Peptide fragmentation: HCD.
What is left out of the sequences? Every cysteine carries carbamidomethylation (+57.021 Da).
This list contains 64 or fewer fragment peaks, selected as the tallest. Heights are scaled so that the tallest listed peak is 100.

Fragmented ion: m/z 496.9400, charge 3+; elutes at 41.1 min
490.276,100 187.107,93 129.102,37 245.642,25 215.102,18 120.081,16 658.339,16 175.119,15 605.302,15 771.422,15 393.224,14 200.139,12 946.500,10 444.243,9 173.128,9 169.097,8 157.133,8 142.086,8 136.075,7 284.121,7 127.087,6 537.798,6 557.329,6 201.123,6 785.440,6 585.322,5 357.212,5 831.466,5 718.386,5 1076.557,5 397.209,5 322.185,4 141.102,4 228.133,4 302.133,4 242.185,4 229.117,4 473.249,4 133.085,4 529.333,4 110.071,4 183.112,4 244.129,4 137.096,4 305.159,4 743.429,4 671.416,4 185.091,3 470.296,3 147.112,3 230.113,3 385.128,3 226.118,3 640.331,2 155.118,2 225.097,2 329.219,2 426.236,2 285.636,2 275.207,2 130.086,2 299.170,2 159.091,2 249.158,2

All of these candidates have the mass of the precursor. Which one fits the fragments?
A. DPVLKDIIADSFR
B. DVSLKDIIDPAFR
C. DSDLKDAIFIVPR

Option B, DVSLKDIIDPAFR.

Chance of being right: 0.99
Fragment assignments:
- imm. F, 120.081
- internal PA-CO, 141.102
- internal PA, 169.097
- internal SL-CO, 173.128
- y(1)+, 175.119
- internal SL-H2O, 183.112
- a(2)+, 187.107
- internal SL, 201.123
- b(2)+, 215.102
- internal DI, 229.117
- internal LK, 242.185
- internal KD, 244.129
- y(4)++, 245.642
- b(3)-H2O+, 284.121
- b(3)+, 302.133
- y(2)-NH3+, 305.159
- y(2)+, 322.185
- internal SLK, 329.219
- internal LKD, 357.212
- y(3)+, 393.224
- b(4)-H2O+, 397.209
- internal SLKD, 444.243
- internal LKDI, 470.296
- y(4)-NH3+, 473.249
- y(4)+, 490.276
- y(9)++, 537.798
- y(5)+, 605.302
- b(6)-H2O+, 640.331
- b(6)+, 658.339
- y(6)+, 718.386
- a(7)+, 743.429
- b(7)+, 771.422
- y(7)+, 831.466
- y(8)+, 946.500